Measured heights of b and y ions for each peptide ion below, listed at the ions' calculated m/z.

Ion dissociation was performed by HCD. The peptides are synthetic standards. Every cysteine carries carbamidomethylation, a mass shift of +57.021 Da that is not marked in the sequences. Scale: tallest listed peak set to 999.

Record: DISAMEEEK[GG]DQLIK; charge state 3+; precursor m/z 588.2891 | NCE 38
147.113;999 (y1)
187.144;330 (y3^2)
229.118;879 (b2)
260.197;529 (y2)
316.150;240 (b3)
373.281;240 (y3)
429.756;100 (y6^2)
501.340;290 (y4)
616.366;589 (y5)
858.504;440 (y6)
987.547;470 (y7)
1116.589;639 (y8)
1245.632;470 (y9)

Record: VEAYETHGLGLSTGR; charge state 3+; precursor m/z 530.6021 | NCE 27
229.118;280 (b2)
300.155;40 (b3)
420.220;60 (y4)
449.249;60 (y9^2)
499.773;80 (y10^2)
564.294;70 (y11^2)
590.326;90 (y6)
645.826;170 (y12^2)
681.344;999 (y13^2)
703.410;20 (y7)
745.865;360 (y14^2)
760.431;130 (y8)
897.490;40 (y9)
998.538;30 (y10)

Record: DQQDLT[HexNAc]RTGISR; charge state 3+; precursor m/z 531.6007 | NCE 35
175.119;549 (y1)
244.093;709 (b2)
262.151;150 (y2)
345.206;50 (y6^2)
372.151;90 (b3)
375.235;50 (y3)
432.257;180 (y4)
487.178;130 (b4)
497.270;120 (y7^2)
533.304;290 (y5)
553.812;430 (y8^2)
611.325;529 (y9^2)
675.355;999 (y10^2)

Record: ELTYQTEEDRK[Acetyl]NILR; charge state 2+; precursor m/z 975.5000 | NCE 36
175.119;999 (y1)
243.134;474 (b2)
288.203;121 (y2)
344.182;454 (b3)
401.287;81 (y3)
478.785;313 (y7^2)
515.330;91 (y4)
543.307;232 (y8^2)
607.828;81 (y9^2)
685.436;303 (y5)
803.913;212 (y12^2)
841.537;353 (y6)
854.437;101 (y13^2)
910.979;212 (y14^2)
1775.881;81 (b14)

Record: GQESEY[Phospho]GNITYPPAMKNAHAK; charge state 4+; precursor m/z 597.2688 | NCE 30
147.113;30 (y1)
186.087;90 (b2)
218.150;30 (y2)
315.130;40 (b3)
355.527;20 (y10^3)
402.162;10 (b4)
409.882;10 (y11^3)
484.261;130 (y9^2)
531.205;40 (b5)
532.787;999 (y10^2)
540.289;30 (y5)
614.319;230 (y11^2)
664.843;170 (y12^2)
668.384;10 (y6)
691.315;10 (y18^3)
721.385;30 (y13^2)
774.234;20 (b6)
799.424;20 (y7)
831.256;30 (b7)
870.461;30 (y8)
945.299;100 (b8)
967.514;170 (y9)
1064.567;80 (y10)

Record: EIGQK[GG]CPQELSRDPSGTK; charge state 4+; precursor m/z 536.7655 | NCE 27
147.113;30 (y1)
243.134;50 (b2)
248.160;10 (y2)
305.182;10 (y3)
424.217;50 (y8^2)
438.893;360 (y12^3)
480.759;130 (y9^2)
489.267;220 (y5)
492.237;80 (y13^3)
528.251;60 (b8^2)
545.280;310 (y10^2)
572.949;240 (y14^3)
604.294;20 (y6)
609.310;110 (y11^2)
615.635;60 (y15^3)
634.643;370 (y16^3)
657.836;999 (y12^2)
672.337;40 (y17^3)
737.851;180 (y13^2)
847.427;20 (y8)
858.920;90 (y14^2)
1089.553;20 (y10)

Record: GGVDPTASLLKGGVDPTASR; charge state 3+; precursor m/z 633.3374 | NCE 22
214.119;139 (b3)
266.148;23 (y5^2)
329.146;325 (b4)
426.198;12 (b5)
494.265;23 (y10^2)
527.246;12 (b6)
531.289;81 (y5)
550.807;23 (y11^2)
598.283;23 (b7)
607.349;35 (y12^2)
626.848;12 (b14^2)
646.315;35 (y6)
650.865;81 (y13^2)
684.362;46 (b15^2)
686.383;46 (y14^2)
736.907;70 (y15^2)
785.433;999 (y16^2)
842.947;546 (y17^2)
859.427;35 (y9)
892.481;23 (y18^2)
1039.578;23 (b11)

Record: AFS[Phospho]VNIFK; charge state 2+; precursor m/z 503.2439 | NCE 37
147.113;470 (y1)
219.113;220 (b2)
261.158;30 (y4^2)
294.181;999 (y2)
386.111;40 (b3)
407.265;300 (y3)
521.308;440 (y4)
599.223;10 (b5)
620.377;220 (y5)
787.375;150 (y6)

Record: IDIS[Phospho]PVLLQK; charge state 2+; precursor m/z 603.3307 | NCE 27
147.113;260 (y1)
229.118;639 (b2)
275.171;200 (y2)
342.202;90 (b3)
349.234;60 (y6^2)
388.255;350 (y3)
489.275;529 (y8^2)
501.340;300 (y4)
509.201;40 (b4)
546.789;130 (y9^2)
600.408;70 (y5)
697.461;999 (y6)
705.322;70 (b6)
818.406;50 (b7)
864.459;599 (y7)
931.490;20 (b8)
977.543;290 (y8)
1059.549;20 (b9)
1092.570;440 (y9)

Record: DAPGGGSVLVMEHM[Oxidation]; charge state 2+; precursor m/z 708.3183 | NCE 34
166.053;190 (y1)
187.071;100 (b2)
284.124;40 (b3)
303.112;659 (y2)
341.146;20 (b4)
432.155;190 (y3)
563.195;559 (y4)
615.286;999 (y12^2)
650.805;10 (y13^2)
662.264;380 (y5)
754.373;20 (b9)
775.348;380 (y6)
853.441;20 (b10)
874.416;130 (y7)
961.448;80 (y8)
1018.470;80 (y9)
1075.491;150 (y10)
1132.513;320 (y11)
1229.565;30 (y12)

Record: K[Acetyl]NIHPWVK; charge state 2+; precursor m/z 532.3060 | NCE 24
147.113;370 (y1)
246.181;130 (y2)
285.156;310 (b2)
398.240;220 (b3)
409.719;80 (b6^2)
432.261;80 (y3)
447.253;20 (y7^2)
459.253;60 (b7^2)
529.313;999 (y4)
535.299;669 (b4)
632.352;20 (b5)
666.372;280 (y5)
779.456;230 (y6)
818.431;160 (b6)
893.499;130 (y7)
917.499;450 (b7)

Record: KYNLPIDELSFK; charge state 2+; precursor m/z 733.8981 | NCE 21
147.113;100 (y1)
292.166;160 (b2)
294.181;120 (y2)
381.213;110 (y3)
406.208;60 (b3)
494.297;130 (y4)
519.293;529 (b4)
623.340;380 (y5)
669.851;140 (y11^2)
729.429;30 (b6)
738.367;60 (y6)
844.456;290 (b7)
948.504;999 (y8)
973.499;80 (b8)
1061.588;110 (y9)
1086.583;60 (b9)
1173.615;70 (b10)
1175.631;290 (y10)
1320.683;60 (b11)
1338.694;410 (y11)

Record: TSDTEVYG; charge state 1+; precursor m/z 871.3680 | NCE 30
189.087;154 (b2)
239.103;220 (y2)
304.114;472 (b3)
405.162;362 (b4)
534.204;999 (b5)
633.273;527 (b6)

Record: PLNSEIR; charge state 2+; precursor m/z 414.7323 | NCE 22
175.119;20 (y1)
211.144;280 (b2)
288.203;140 (y2)
325.187;70 (b3)
417.246;20 (y3)
504.278;130 (y4)
541.262;40 (b5)
618.321;999 (y5)
731.405;390 (y6)